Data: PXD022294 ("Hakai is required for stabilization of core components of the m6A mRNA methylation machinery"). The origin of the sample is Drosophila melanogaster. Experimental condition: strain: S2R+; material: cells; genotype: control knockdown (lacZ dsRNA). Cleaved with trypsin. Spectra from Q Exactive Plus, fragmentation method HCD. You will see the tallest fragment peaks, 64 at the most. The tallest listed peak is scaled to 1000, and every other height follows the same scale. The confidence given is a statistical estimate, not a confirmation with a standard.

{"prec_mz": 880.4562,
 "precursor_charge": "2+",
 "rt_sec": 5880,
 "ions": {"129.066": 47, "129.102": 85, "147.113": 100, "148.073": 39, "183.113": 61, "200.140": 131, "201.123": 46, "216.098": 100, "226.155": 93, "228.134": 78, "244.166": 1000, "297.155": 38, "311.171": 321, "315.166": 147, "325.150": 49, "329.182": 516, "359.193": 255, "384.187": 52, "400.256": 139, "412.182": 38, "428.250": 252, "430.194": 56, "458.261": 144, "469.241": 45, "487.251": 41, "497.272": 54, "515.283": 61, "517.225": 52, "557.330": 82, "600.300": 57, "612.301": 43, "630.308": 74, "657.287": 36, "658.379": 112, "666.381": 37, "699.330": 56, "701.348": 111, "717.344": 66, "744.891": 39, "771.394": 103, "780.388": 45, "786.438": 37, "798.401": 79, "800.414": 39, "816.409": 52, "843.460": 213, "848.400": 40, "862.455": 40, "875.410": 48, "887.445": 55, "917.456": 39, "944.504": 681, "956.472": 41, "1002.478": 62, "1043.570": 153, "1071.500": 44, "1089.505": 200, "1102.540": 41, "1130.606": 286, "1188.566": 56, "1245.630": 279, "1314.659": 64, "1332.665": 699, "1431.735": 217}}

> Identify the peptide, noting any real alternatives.
LSQVSDSVTGQTVVDPK
Confidence: very strong, 99%
Other contenders: n/a

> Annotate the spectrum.
129.102 [y1-18] | 147.113 [y1] | 183.113 [b2-18] | 200.140 [QV-28 internal] | 201.123 [b2] | 216.098 [SQ internal] | 226.155 [y2-18] | 228.134 [QV internal] | 244.166 [y2] | 297.155 [SQV-18 internal] | 311.171 [b3-18] | 315.166 [SQV internal] | 329.182 [b3] | 359.193 [y3] | 400.256 [a4] | 428.250 [b4] | 430.194 [QVSD internal] | 458.261 [y4] | 497.272 [b5-18] | 515.283 [b5] | 557.330 [y5] | 612.301 [b6-18] | 630.308 [b6] | 658.379 [y6] | 699.330 [b7-18] | 717.344 [b7] | 771.394 [y15-18^2] | 786.438 [y7] | 798.401 [b8-18] | 816.409 [b8] | 843.460 [y8] | 917.456 [b9] | 944.504 [y9] | 956.472 [b10-18] | 1043.570 [y10] | 1102.540 [b11] | 1130.606 [y11] | 1245.630 [y12] | 1314.659 [y13-18] | 1332.665 [y13] | 1431.735 [y14]